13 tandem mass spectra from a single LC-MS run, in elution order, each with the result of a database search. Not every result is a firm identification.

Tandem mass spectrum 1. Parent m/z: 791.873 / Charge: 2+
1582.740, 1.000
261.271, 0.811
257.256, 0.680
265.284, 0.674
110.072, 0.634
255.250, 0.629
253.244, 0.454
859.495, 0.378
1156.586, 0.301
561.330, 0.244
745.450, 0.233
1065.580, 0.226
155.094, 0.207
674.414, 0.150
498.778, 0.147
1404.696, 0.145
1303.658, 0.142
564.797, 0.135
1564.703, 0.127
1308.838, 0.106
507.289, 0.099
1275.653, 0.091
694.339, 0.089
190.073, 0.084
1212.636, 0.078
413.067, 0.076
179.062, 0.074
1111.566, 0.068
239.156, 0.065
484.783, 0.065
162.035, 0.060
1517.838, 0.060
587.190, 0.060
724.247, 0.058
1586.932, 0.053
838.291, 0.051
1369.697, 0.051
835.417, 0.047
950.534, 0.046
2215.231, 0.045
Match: (tmtpro)-NAAIANHC(cam)FTC(cam) [0.99]
Chemical formula: C60[13C]7H104N18[15N]2O20S2; Matched intensity: 43%; Backbone bonds with an ion: 8 of 10
Annotated peaks: 1582.740 precursor | 110.072 imm H | 859.495 b6 | 1156.586 b8 | 561.330 b3 | 745.450 b5 | 674.414 b4 | 498.778 b7²⁺ | 1404.696 b10 | 1303.658 b9 | 1275.653 a9 | 694.339 b10-NH3²⁺ | 587.190 y4 | 724.247 y5 | 838.291 y6

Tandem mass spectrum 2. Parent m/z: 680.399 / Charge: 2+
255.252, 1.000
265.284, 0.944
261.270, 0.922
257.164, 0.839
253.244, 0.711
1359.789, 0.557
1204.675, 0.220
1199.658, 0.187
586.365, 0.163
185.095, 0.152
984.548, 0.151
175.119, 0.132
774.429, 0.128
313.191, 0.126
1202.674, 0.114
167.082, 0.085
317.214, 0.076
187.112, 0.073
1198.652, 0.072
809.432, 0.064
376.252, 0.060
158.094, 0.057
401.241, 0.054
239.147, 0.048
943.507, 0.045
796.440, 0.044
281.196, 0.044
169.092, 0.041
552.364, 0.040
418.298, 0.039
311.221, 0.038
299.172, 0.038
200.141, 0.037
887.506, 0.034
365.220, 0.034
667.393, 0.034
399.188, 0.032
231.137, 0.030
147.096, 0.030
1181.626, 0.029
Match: (tmtpro)-APSVDIANIR [0.65]
Annotated peaks: 1359.789 precursor | 586.365 y5 | 984.548 y9 | 175.119 y1 | 774.429 b5 | 376.252 b1 | 158.094 y1-NH3 | 887.506 b6

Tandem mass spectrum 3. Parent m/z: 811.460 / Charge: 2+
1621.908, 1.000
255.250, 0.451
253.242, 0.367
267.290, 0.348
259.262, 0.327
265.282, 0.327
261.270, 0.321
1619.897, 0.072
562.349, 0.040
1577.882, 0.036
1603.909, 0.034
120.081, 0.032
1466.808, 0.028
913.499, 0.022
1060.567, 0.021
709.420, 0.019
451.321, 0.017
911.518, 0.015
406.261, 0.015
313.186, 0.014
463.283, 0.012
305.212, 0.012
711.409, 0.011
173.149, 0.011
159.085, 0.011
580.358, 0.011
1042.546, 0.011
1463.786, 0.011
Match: (tmtpro)-TGVFTTMEK(tmtpro) [0.90]
Chemical formula: C60[13C]14H122N12[15N]4O21S; Matched intensity: 34%; Backbone bonds with an ion: 7 of 8
Annotated peaks: 1621.908 precursor | 562.349 b3 | 120.081 imm F | 913.499 y5 | 1060.567 y6 | 709.420 b4 | 451.321 y1 | 911.518 b6 | 406.261 b1 | 463.283 b2 | 305.212 whole tag | 711.409 y3 | 580.358 y2 | 1042.546 b7

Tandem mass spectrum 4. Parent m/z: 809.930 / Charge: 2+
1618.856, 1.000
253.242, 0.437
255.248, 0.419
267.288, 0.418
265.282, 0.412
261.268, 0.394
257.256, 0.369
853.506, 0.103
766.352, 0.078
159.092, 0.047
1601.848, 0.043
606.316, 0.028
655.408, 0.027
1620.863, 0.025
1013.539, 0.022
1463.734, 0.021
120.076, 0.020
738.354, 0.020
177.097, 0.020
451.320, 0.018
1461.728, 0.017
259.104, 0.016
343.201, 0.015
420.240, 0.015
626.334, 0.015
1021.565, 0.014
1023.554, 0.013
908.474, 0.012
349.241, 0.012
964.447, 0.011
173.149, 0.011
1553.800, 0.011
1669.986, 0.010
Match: (tmtpro)-DWC(cam)PTGFK(tmtpro) [0.55]
Annotated peaks: 1618.856 precursor | 853.506 y5 | 766.352 b3 | 159.092 imm W | 606.316 b2 | 655.408 y3 | 1013.539 y6 | 738.354 a3 | 451.320 y1 | 420.240 b1 | 964.447 b5

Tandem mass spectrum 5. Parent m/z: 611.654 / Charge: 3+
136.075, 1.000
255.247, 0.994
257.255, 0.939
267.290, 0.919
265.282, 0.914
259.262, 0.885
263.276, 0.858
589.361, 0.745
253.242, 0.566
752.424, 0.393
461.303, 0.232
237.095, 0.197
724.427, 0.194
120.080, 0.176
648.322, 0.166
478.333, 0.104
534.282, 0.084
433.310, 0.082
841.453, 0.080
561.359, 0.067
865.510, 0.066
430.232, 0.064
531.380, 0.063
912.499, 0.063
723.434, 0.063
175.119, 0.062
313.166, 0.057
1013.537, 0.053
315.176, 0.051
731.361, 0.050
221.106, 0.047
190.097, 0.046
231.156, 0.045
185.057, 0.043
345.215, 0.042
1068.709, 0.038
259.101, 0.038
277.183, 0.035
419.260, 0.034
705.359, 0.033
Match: (tmtpro)-NDNTATALSYGVFR [0.75]
Annotated peaks: 136.075 imm Y | 120.080 imm F | 648.322 b3 | 534.282 b2 | 841.453 y7 | 912.499 y8 | 175.119 y1 | 1013.537 y9 | 731.361 b4-H2O | 419.260 b1

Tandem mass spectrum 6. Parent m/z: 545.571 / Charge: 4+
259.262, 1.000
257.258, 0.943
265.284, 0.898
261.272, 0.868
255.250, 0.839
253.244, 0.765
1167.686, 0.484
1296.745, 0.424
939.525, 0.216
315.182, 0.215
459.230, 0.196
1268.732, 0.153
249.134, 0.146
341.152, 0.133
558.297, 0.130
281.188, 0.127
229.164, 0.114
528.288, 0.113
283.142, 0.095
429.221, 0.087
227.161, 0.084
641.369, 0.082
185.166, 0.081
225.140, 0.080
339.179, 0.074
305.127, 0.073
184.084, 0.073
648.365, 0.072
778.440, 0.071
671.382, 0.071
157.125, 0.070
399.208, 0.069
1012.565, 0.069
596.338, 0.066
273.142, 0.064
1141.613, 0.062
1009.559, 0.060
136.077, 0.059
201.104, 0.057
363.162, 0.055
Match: (tmtpro)-K(tmtpro)SDIDEIVLVGGST(-h2o)R [0.25]; (tmtpro)-K(tmtpro)SDIDEIVLVGGS(-h2o)TR [0.15]
Annotated peaks for the first candidate: 1167.686 b5 | 459.230 y5 | 558.297 y6 | 671.382 y7 | 1012.565 y10

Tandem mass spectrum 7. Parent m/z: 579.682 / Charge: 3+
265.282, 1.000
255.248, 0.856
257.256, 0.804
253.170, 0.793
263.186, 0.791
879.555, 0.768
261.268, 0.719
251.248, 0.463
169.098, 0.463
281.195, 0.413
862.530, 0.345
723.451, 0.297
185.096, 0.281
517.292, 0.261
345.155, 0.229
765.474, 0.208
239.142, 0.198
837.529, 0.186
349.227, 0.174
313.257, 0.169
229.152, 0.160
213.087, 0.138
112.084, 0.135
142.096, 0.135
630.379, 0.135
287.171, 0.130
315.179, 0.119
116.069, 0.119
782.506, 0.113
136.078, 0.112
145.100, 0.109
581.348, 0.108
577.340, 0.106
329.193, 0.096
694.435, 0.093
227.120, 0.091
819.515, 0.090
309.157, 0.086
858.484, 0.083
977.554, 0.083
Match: (tmtpro)-PDIIDPAILRPGR [0.70]; (tmtpro)-PDILDPALLRPGR [0.10]
Annotated peaks for the first candidate: 879.555 y8 | 862.530 y8-NH3 | 517.292 b2 | 765.474 y7-NH3 | 630.379 b3 | 782.506 y7 | 581.348 y5-NH3 | 329.193 y3 | 694.435 y6-NH3 | 858.484 b5 | 977.554 y9-NH3

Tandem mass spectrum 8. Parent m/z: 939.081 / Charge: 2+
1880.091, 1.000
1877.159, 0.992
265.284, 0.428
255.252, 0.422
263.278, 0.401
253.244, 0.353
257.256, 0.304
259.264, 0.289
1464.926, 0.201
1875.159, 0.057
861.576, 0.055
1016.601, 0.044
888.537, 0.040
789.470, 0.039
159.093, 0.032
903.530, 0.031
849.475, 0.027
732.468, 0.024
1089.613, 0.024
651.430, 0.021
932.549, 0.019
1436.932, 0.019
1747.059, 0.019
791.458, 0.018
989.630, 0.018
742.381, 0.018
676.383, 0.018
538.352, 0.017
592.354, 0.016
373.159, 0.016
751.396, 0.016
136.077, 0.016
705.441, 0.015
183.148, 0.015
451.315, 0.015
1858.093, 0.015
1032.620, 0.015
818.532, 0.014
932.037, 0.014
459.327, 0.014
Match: (tmtpro)-LEEIVQPIISK(tmtpro) [0.90]
Chemical formula: C74[13C]14H151N15[15N]4O24; Matched intensity: 25%; Backbone bonds with an ion: 7 of 10
Annotated peaks: 1877.159 precursor | 861.576 y5 | 1016.601 b6 | 888.537 b5 | 789.470 b4 | 651.430 y3 | 989.630 y6 | 676.383 b3 | 538.352 y2 | 451.315 y1

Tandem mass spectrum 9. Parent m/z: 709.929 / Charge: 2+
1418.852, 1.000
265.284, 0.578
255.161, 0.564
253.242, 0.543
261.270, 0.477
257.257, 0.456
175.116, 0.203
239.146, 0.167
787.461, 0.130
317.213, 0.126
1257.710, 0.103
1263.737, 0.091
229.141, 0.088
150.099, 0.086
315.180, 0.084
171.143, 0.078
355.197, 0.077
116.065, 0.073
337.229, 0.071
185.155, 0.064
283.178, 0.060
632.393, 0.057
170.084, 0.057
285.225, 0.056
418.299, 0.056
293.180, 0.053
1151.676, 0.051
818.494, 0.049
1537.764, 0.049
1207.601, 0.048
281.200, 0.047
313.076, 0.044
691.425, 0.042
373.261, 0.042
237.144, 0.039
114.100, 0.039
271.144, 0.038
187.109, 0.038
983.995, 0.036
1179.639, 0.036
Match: (tmtpro)-LVDSVLDVVR [0.65]
Annotated peaks: 1418.852 precursor | 175.116 y1 | 787.461 y7 | 632.393 b3 | 418.299 b1 | 818.494 b5 | 373.261 y3

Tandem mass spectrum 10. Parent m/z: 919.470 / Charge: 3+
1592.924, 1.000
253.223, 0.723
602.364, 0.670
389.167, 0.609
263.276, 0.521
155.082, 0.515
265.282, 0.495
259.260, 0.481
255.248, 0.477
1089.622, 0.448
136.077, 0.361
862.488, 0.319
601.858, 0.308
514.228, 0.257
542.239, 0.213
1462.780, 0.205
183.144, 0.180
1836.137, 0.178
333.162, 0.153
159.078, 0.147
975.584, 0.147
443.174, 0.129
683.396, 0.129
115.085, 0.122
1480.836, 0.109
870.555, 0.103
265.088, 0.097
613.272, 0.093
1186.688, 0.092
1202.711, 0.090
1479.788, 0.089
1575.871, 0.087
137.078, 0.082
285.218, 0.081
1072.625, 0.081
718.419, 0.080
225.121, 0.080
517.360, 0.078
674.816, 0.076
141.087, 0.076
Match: (tmtpro)-IVSNSGLNIYNLYAPC(cam)AGGVPGTD [0.90]
Chemical formula: C115[13C]7H191N29[15N]2O39S; Matched intensity: 37%; Backbone bonds with an ion: 8 of 23
Annotated peaks: 1592.924 b12 | 389.167 y4 | 1089.622 b8 | 136.077 imm Y | 862.488 b6 | 542.239 internal PC(cam)AGGV | 1462.780 b11-NH3 | 975.584 b7 | 443.174 internal PC(cam)AGG | 1202.711 b9 | 1479.788 b11 | 1575.871 b12-NH3 | 517.360 b2

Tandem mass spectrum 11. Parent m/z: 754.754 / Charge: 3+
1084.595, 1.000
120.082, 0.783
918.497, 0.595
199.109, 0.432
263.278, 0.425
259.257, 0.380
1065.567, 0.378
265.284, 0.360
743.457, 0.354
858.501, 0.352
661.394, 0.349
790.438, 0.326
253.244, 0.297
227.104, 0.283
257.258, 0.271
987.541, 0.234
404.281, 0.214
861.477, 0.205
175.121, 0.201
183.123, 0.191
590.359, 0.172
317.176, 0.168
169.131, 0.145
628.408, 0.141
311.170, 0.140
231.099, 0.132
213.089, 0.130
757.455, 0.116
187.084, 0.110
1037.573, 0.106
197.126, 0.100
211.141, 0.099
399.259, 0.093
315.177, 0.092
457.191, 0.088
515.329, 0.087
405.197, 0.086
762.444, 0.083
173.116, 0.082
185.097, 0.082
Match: (tmtpro)-VWAEAGFLPETELLNLR [0.99]
Chemical formula: C99[13C]7H165N23[15N]2O29; Matched intensity: 63%; Backbone bonds with an ion: 14 of 16
Annotated peaks: 1084.595 y9 | 120.082 imm F | 918.497 b6 | 199.109 internal PE-CO | 1065.567 b7 | 858.501 y7 | 661.394 b3 | 790.438 b4 | 227.104 internal PE | 987.541 y8 | 404.281 b1 | 861.477 b5 | 175.121 y1 | 590.359 b2 | 628.408 y5 | 757.455 y6 | 1037.573 a7 | 211.141 internal LP | 457.191 internal PETE | 515.329 y4 | 762.444 a4

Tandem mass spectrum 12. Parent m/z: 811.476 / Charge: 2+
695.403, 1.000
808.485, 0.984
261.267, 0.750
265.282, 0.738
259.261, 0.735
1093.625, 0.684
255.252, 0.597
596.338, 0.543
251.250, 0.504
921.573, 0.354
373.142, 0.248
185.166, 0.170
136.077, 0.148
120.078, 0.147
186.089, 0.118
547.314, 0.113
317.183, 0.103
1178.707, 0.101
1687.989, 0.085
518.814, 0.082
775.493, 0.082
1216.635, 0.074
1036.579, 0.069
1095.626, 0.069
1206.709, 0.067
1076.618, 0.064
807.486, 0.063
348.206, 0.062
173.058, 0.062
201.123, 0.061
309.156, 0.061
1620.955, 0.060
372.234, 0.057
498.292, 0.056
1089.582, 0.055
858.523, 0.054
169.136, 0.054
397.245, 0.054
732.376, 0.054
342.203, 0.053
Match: (tmtpro)-YQVLLDGLVLQG [0.99]
Chemical formula: C69[13C]7H125N15[15N]2O21; Matched intensity: 45%; Backbone bonds with an ion: 7 of 11
Annotated peaks: 695.403 b3 | 808.485 b4 | 1093.625 b7 | 596.338 b2 | 921.573 b5 | 136.077 imm Y | 186.089 y2-H2O | 317.183 y3 | 1178.707 a8 | 1206.709 b8 | 173.058 internal DG | 342.203 internal LLD

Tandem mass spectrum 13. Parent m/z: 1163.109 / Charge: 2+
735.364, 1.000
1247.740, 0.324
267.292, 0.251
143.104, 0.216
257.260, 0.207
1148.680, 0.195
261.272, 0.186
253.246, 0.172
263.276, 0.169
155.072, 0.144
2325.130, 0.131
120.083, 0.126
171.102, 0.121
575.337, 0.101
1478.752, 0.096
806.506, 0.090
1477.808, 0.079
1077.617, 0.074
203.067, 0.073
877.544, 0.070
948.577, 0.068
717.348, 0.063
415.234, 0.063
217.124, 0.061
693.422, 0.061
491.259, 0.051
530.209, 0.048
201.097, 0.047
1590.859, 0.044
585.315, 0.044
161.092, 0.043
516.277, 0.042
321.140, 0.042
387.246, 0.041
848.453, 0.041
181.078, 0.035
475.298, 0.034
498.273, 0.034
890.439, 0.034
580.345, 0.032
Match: (tmtpro)-QFLLAAEAVDDIPFGITSN [0.90]
Chemical formula: C100[13C]7H166N22[15N]2O33; Matched intensity: 52%; Backbone bonds with an ion: 11 of 18
Annotated peaks: 735.364 y7 | 1247.740 b9 | 1148.680 b8 | 120.083 imm F | 806.506 b4 | 1477.808 b11 | 1077.617 b7 | 203.067 y2-NH3 | 877.544 b5 | 948.577 b6 | 717.348 y7-H2O | 415.234 internal IPFG | 693.422 b3 | 1590.859 b12 | 516.277 internal PFGIT | 321.140 y3 | 848.453 y8 | 580.345 b2

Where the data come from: The sample is from Cricetulus griseus. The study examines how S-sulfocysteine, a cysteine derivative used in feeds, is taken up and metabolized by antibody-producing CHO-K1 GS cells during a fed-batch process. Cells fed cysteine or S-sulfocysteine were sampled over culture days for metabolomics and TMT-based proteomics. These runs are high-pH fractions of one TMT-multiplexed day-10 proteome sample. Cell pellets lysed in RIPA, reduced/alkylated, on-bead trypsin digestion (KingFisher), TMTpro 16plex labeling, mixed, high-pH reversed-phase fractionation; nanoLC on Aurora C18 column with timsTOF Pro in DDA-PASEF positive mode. Sample conditions: run type: fraction series; strain: CHO-K1 GS; material: cells; extract: tryptic peptides, high pH reversed-phase fraction; fraction: fraction 3. Cleavage enzyme: trypsin. Run on timsTOF Pro.